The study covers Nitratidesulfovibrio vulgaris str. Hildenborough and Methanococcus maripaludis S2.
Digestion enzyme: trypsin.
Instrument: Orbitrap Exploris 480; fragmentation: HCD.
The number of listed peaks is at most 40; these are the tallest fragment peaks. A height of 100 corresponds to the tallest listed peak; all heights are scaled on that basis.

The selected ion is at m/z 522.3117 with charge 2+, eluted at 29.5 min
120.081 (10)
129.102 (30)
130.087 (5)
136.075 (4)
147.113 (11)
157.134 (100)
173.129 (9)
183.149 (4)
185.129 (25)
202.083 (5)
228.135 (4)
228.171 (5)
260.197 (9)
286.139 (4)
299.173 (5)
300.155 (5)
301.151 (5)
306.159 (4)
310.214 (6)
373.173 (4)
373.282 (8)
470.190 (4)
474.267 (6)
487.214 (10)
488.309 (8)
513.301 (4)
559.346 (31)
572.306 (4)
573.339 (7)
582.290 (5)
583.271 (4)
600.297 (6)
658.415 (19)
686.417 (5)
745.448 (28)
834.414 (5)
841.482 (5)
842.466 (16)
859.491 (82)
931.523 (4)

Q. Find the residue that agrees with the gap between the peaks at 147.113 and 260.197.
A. Observed 113.084, residue mass 113.084, matched to leucine or isoleucine (L/I).

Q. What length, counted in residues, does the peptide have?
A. A total of 10 residues.

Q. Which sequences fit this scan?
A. AINSVADILK
Reliability: 0.99
Close rivals: none close

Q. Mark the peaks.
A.
y1-18	129.102
y1-17	130.087
y1	147.113
a2	157.134
b2	185.129
int(NS)	202.083
int(IN)	228.135
y2	260.197
int(VAD)	286.139
b3	299.173
int(ADI)	300.155
int(NSV)	301.151
int(SVAD)	373.173
y3	373.282
y4	488.309
parent-18(2+)	513.301
y5	559.346
y6	658.415
y7	745.448
y8-18	841.482
y8-17	842.466
y8	859.491